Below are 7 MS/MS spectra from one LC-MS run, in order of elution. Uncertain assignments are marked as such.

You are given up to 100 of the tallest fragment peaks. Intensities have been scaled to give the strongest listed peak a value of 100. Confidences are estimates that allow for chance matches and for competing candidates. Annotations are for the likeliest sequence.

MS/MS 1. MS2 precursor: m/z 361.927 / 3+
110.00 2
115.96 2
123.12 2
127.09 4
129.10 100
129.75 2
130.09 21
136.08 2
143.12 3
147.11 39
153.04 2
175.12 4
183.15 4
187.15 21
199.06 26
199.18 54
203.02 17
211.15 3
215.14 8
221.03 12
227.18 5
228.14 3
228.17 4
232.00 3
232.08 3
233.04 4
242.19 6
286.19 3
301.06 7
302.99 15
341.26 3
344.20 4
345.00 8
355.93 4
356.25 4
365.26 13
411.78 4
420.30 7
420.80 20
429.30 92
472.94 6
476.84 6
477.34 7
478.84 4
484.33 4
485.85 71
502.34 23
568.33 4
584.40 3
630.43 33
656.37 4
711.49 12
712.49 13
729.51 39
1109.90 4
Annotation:
m/z 147.11: y1 +K
m/z 502.34: y4 +VQK
m/z 630.43: y5 +K
m/z 729.51: y6 +V
m/z 365.26: y6++
m/z 429.30: y7++ +K
m/z 485.85: y8++ +I
m/z 227.18: b2 +II
m/z 341.26: b6++
m/z 129.10: y1-H2O
m/z 130.09: y1-NH3
m/z 712.49: y6-NH3
m/z 420.80: y7-NH3++
m/z 477.34: y8-NH3++
m/z 199.18: a2
m/z 355.93: prec-H2O+++
m/z 356.25: prec-NH3+++
m/z 228.14: internal VQ
m/z 228.17: internal KV
m/z 242.19: internal IK
Proposed peptide: IIKVKVQKK (firm)
Explained intensity: 72%
Bonds covered: 7 of 8
Neutral mass: 1082.759 Da

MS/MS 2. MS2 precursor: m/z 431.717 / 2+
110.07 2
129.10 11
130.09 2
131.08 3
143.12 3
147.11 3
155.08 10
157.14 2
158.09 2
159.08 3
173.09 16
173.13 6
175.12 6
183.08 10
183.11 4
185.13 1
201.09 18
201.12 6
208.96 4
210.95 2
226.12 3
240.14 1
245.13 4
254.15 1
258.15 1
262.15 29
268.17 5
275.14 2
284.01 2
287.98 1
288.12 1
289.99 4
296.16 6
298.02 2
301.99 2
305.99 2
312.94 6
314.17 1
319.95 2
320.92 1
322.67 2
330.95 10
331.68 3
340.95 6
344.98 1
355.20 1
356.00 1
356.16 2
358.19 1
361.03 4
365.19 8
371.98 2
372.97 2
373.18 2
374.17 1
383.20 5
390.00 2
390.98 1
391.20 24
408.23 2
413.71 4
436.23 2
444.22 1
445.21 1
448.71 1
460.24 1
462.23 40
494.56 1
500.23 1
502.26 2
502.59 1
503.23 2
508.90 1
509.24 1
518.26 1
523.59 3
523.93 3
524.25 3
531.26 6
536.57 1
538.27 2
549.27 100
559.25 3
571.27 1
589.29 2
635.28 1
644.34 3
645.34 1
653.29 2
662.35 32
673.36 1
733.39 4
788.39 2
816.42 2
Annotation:
m/z 175.12: y1 +R
m/z 262.15: y2 +S
m/z 391.20: y3 +Q[Deamidated]
m/z 462.23: y4 +A
m/z 549.27: y5 +S
m/z 275.14: y5++
m/z 662.35: y6 +L
m/z 331.68: y6++
m/z 733.39: y7 +A
m/z 201.09: b2 +EA
m/z 314.17: b3 +L
m/z 158.09: y1-NH3
m/z 245.13: y2-NH3
m/z 373.18: y3-H2O
m/z 374.17: y3-NH3
m/z 444.22: y4-H2O
m/z 445.21: y4-NH3
m/z 531.26: y5-H2O
m/z 644.34: y6-H2O
m/z 322.67: y6-H2O++
m/z 358.19: y7-H2O++
m/z 183.08: b2-H2O
m/z 296.16: b3-H2O
m/z 383.20: b4-H2O
m/z 173.09: a2
m/z 131.08: internal SA-CO
m/z 157.14: internal AL-CO
m/z 159.08: internal SA
m/z 173.13: internal LS-CO
m/z 183.11: internal LS-H2O
m/z 185.13: internal AL
m/z 201.12: internal LS
m/z 288.12: internal SAQ[Deamidated]
Proposed peptide: EALSAQ[Deamidated]SR (firm)
Explained intensity: 69%
Bonds covered: 7 of 7
Neutral mass: 861.419 Da

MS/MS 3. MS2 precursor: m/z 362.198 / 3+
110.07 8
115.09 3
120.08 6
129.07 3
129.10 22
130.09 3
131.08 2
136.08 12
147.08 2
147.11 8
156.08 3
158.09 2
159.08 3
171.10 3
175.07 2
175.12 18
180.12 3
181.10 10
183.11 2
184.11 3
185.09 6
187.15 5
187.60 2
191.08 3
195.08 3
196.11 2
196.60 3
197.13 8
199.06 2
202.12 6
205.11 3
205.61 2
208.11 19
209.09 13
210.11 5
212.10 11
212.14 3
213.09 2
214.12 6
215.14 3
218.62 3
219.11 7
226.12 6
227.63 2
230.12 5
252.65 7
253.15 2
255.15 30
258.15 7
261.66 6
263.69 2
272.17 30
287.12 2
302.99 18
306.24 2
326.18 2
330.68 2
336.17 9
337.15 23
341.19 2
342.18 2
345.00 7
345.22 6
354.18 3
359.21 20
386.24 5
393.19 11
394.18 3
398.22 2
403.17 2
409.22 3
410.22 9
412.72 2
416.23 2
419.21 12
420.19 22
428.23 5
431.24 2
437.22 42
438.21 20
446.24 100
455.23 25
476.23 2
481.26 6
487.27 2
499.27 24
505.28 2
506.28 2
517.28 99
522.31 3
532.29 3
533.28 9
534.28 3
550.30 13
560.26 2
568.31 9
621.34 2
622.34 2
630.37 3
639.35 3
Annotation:
m/z 175.12: y1 +R
m/z 272.17: y2 +P
m/z 359.21: y3 +S
m/z 446.24: y4 +S
m/z 517.28: y5 +A
m/z 630.37: y6 +L
m/z 226.12: b2 +QP
m/z 354.18: b3 +Q
m/z 455.23: b4 +T
m/z 568.31: b5 +L
m/z 639.35: b6 +A
m/z 158.09: y1-NH3
m/z 255.15: y2-NH3
m/z 341.19: y3-H2O
m/z 342.18: y3-NH3
m/z 171.10: y3-H2O++
m/z 499.27: y5-H2O
m/z 208.11: b2-H2O
m/z 209.09: b2-NH3
m/z 336.17: b3-H2O
m/z 337.15: b3-NH3
m/z 437.22: b4-H2O
m/z 550.30: b5-H2O
m/z 621.34: b6-H2O
m/z 326.18: a3
m/z 131.08: internal AS-CO
m/z 147.08: internal SS-CO
m/z 159.08: internal AS
m/z 175.07: internal SS
m/z 185.09: internal SP
m/z 187.15: internal TL-CO
m/z 197.13: internal TL-H2O
m/z 202.12: internal QT-CO
m/z 212.10: internal QT-H2O
m/z 215.14: internal TL
m/z 230.12: internal QT
Proposed peptide: QPQTLASSPR (firm)
Explained intensity: 63%
Bonds covered: 8 of 9
Neutral mass: 1083.572 Da

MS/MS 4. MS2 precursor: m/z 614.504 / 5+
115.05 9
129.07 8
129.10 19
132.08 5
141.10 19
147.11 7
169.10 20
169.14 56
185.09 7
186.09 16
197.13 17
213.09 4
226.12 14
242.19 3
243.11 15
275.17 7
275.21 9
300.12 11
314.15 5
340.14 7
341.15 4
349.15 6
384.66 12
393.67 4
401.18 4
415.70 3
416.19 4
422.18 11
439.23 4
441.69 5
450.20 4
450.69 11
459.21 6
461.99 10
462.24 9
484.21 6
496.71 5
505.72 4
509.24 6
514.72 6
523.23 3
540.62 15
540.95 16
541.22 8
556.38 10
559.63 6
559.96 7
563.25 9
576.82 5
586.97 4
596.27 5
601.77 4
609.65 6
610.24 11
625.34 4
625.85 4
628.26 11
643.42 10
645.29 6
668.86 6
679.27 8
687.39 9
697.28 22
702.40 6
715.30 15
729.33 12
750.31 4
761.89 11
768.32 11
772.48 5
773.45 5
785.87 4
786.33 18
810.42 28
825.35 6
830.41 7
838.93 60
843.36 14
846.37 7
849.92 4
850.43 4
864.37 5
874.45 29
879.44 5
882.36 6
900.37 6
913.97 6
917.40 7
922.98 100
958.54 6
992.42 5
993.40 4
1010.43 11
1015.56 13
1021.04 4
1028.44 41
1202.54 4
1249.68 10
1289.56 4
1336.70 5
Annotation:
m/z 147.11: y1 +K
m/z 275.21: y2 +K
m/z 556.38: y5 +PAL
m/z 643.42: y6 +S
m/z 958.54: y8 +WE
m/z 1015.56: y9 +G
m/z 576.82: y10++ +H
m/z 1249.68: y11 +P
m/z 625.34: y11++
m/z 1336.70: y12 +S
m/z 668.86: y12++
m/z 761.89: y14++ +GE
m/z 810.42: y15++ +P
m/z 540.62: y15+++
m/z 838.93: y16++ +G
m/z 559.63: y16+++
m/z 874.45: y17++ +A
m/z 922.98: y18++ +P
m/z 1021.04: y20++ +PV
m/z 185.09: b2 +SP
m/z 300.12: b3 +D
m/z 484.21: b5 +PS
m/z 628.26: b7 +GS
m/z 715.30: b8 +S
m/z 786.33: b9 +A
m/z 843.36: b10 +G
m/z 900.37: b11 +G
m/z 1028.44: b12 +Q
m/z 129.10: y1-H2O
m/z 830.41: y16-NH3++
m/z 913.97: y18-H2O++
m/z 697.28: b8-H2O
m/z 768.32: b9-H2O
m/z 825.35: b10-H2O
m/z 882.36: b11-H2O
m/z 1010.43: b12-H2O
m/z 115.05: internal GG
m/z 129.07: internal AG
m/z 141.10: internal PA-CO
m/z 169.10: internal PA
m/z 169.14: internal PV-CO
m/z 186.09: internal GQ
m/z 197.13: internal PV
m/z 213.09: internal PD
m/z 226.12: internal QP
m/z 242.19: internal LK
m/z 243.11: internal GGQ
m/z 314.15: internal AGGQ
m/z 341.15: internal GPGE
m/z 509.24: internal PAGPGE
m/z 540.95: y15+++ 13C
m/z 559.96: y16+++ 13C
m/z 625.85: y11++ 13C
Proposed peptide: SPDPSGSSAGGQPVPAGPGESPHGWESPALKK (fair); or PSDPSGSSAGGQPVPAGPGESPHGWESPALKK (speculative)
The order of two neighbouring residues is in doubt.
Neutral mass: 3067.484 Da

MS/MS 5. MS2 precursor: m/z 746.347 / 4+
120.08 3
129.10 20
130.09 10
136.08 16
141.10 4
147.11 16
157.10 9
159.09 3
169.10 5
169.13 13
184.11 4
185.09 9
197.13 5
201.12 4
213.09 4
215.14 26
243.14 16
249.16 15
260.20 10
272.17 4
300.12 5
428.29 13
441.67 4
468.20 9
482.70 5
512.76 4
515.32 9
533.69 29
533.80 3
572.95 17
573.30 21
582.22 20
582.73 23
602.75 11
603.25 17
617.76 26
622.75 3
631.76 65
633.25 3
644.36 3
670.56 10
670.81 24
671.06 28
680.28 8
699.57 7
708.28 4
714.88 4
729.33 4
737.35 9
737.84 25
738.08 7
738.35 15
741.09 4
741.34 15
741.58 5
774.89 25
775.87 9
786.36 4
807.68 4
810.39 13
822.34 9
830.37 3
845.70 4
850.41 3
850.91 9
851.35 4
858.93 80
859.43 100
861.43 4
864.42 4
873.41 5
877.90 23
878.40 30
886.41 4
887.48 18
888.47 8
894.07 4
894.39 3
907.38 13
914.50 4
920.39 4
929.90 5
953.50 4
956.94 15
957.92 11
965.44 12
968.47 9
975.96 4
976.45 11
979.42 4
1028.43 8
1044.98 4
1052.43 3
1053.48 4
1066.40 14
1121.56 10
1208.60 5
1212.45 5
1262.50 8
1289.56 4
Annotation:
m/z 147.11: y1 +K
m/z 260.20: y2 +L
m/z 428.29: y4 +PA
m/z 515.32: y5 +S
m/z 644.36: y6 +E
m/z 512.76: y9++ +HGW
m/z 1121.56: y10 +P
m/z 1208.60: y11 +S
m/z 774.89: y15++
m/z 810.39: y16++ +A
m/z 858.93: y17++ +P
m/z 572.95: y17+++
m/z 129.10: y1-H2O
m/z 130.09: y1-NH3
m/z 249.16: y5-H2O++
m/z 737.35: y14-H2O++
m/z 850.41: y17-NH3++
m/z 1052.43: b12-H2O
m/z 300.12: internal DPS
m/z 159.09: imm W
m/z 859.43: y17++ 13C
Proposed peptide: [Acetyl]-SPDPSGSSAGGQPVPAGPGESPHGWESPALK (good)
Explained intensity: 32%
Bonds covered: 11 of 30
Neutral mass: 2981.359 Da

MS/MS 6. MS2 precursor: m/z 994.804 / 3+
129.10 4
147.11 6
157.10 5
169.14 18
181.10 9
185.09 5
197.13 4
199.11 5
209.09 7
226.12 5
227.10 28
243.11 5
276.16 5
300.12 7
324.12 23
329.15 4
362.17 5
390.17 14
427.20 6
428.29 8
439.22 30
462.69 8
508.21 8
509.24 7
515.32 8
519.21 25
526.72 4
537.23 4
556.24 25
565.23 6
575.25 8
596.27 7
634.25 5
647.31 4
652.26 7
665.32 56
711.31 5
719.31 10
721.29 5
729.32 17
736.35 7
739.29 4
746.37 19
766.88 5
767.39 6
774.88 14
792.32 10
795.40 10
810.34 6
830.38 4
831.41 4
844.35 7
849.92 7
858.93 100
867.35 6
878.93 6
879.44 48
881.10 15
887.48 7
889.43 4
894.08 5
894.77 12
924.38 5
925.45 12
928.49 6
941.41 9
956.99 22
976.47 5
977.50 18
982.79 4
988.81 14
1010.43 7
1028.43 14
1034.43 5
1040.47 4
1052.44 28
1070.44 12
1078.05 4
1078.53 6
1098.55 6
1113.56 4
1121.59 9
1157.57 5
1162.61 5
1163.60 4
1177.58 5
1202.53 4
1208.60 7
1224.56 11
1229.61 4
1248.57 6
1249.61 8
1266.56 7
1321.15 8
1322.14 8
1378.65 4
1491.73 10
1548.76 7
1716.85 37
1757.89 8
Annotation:
m/z 147.11: y1 +K
m/z 428.29: y4 +PAL
m/z 515.32: y5 +S
m/z 887.48: y8 +GWE
m/z 1121.59: y10 +PH
m/z 1208.60: y11 +S
m/z 1491.73: y14 +PGE
m/z 746.37: y14++
m/z 1548.76: y15 +G
m/z 774.88: y15++
m/z 1716.85: y17 +PA
m/z 858.93: y17++
m/z 956.99: y19++ +PV
m/z 1078.05: y22++ +GGQ
m/z 1113.56: y23++ +A
m/z 1321.15: y28++
m/z 881.10: y28+++
m/z 1378.65: y29++ +D
m/z 227.10: b2 +[Acetyl]-SP
m/z 1070.44: b12
m/z 1266.56: b14 +PV
m/z 129.10: y1-H2O
m/z 849.92: y17-H2O++
m/z 209.09: b2-H2O
m/z 324.12: b3-H2O
m/z 508.21: b5-H2O
m/z 565.23: b6-H2O
m/z 652.26: b7-H2O
m/z 739.29: b8-H2O
m/z 810.34: b9-H2O
m/z 867.35: b10-H2O
m/z 924.38: b11-H2O
m/z 1052.44: b12-H2O
m/z 1248.57: b14-H2O
m/z 199.11: a2
m/z 988.81: prec-H2O+++
m/z 157.10: internal PS-CO
m/z 169.14: internal PV-CO
m/z 185.09: internal PS
m/z 197.13: internal PV
m/z 226.12: internal QP
m/z 243.11: internal GGQ
m/z 300.12: internal DPS
m/z 329.15: internal PSGS
m/z 509.24: internal PAGPGE
Proposed peptide: [Acetyl]-SPDPSGSSAGGQPVPAGPGESPHGWESPALK (good)
Explained intensity: 50%
Bonds covered: 14 of 30
Neutral mass: 2981.390 Da

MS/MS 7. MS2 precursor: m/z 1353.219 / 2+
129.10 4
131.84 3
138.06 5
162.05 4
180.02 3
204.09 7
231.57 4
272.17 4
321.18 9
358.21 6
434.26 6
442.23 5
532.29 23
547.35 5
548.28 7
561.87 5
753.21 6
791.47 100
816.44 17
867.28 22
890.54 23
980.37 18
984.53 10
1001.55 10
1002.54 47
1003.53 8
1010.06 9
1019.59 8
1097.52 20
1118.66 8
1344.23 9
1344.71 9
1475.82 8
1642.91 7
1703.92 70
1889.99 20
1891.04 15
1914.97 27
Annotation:
m/z 321.18: y3 +SSK
m/z 434.26: y4 +L
m/z 547.35: y5 +L
m/z 791.47: y7 +PF
m/z 890.54: y8 +V
m/z 1019.59: y9 +E
m/z 1118.66: y10 +V
m/z 1475.82: y15
m/z 1703.92: y17 +PM
m/z 1889.99: y18 +W
m/z 816.44: b8
m/z 1002.54: b9 +W
m/z 1914.97: b19
m/z 129.10: y1-H2O
m/z 1001.55: y9-H2O
m/z 984.53: b9-H2O
m/z 1344.23: prec-H2O++
m/z 1344.71: prec-NH3++
m/z 358.21: internal PFL
Proposed peptide: LLSATSN[Deamidated]KWPMGGSGVVEVPFLLSSK (good)
Explained intensity: 69%
Bonds covered: 10 of 25
Neutral mass: 2704.423 Da

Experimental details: This sample is of Homo sapiens origin. enzyme=trypsin. Fragmentation mode: HCD.